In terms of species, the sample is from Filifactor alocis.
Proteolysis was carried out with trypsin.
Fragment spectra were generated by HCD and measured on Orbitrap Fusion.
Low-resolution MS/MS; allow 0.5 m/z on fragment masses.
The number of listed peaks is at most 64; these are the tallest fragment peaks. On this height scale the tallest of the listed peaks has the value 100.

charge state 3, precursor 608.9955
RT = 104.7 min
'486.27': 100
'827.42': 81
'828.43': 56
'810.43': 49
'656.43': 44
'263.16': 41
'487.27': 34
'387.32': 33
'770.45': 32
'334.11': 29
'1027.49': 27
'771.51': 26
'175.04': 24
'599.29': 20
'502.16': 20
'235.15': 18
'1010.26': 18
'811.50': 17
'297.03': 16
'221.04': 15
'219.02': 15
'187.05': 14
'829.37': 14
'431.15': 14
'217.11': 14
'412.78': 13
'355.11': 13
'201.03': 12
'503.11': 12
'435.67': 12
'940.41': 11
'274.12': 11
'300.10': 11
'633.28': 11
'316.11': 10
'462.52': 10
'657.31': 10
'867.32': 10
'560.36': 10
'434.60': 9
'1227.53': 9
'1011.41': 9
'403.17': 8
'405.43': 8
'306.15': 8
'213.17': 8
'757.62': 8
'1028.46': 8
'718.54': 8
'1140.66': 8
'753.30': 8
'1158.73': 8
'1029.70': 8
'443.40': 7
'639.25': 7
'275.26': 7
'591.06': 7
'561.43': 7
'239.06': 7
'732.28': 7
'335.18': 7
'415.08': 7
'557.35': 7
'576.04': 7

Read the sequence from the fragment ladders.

The neutral mass calculated from the precursor m/z 608.9955 and charge 3+ is 1823.965 Da.

y series | from C-terminus | start H2O + H+ (19.018):
y1 175.04: +156.02 = R
y2 274.12: +99.08 = V
y3 387.32: +113.20 = L/I
y4 486.27: +98.95 = V
y5 599.29: +113.02 = L/I
y6 656.43: +57.14 = G
y7 770.45: +114.02 = N
y8 827.42: +56.97 = G
y9 940.41: +112.99 = L/I
y10 1027.49: +87.08 = S
y11 1158.73: +131.24 = M
The last y ion falls 666.24 short of MH+, which corresponds to residues not identified by this step

b ladder, starting at 1.007 for a proton, read from the N-terminus:
b2 263.16: +262.15 = a gap that may be D + F, or D + M(+15.99), or M + M, or V + Y (this step gives no order)
b3 334.11: +70.95 = A

b 334.11 plus y 1158.73 differs from the neutral mass plus two protons by 333.14 = a gap that may be F + W, or M(+15.99) + W (this step gives no order)

Together the steps give [262.15]A[333.14]MSLGNGLVLVR, with each open stretch written as its mass. Mass does not tell L from I, so L stands for either.

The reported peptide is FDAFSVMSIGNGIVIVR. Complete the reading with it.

Gap 262.15 -> FD (262.095)
Gap 333.14 -> FSV (333.169)
Whole peptide: calculated 1823.960 Da, measured 1823.965.

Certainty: 99%
Peak labels:
y1 175.04
a2 235.15
b2 263.16
y2 274.12
y5²⁺ 300.10
a3 306.15
b3-H2O 316.11
b3 334.11
y3 387.32
b8²⁺ 443.40
y4 486.27
y4 isotope 487.27
y5 599.29
y6 656.43
y6 isotope 657.31
y7 770.45
y8-NH3 810.43
y8-NH3 isotope 811.50
y8 827.42
y8 isotope 828.43
b8-H2O 867.32
y9 940.41
y10 1027.49
y10 isotope 1028.46
y11-H2O 1140.66
y11 1158.73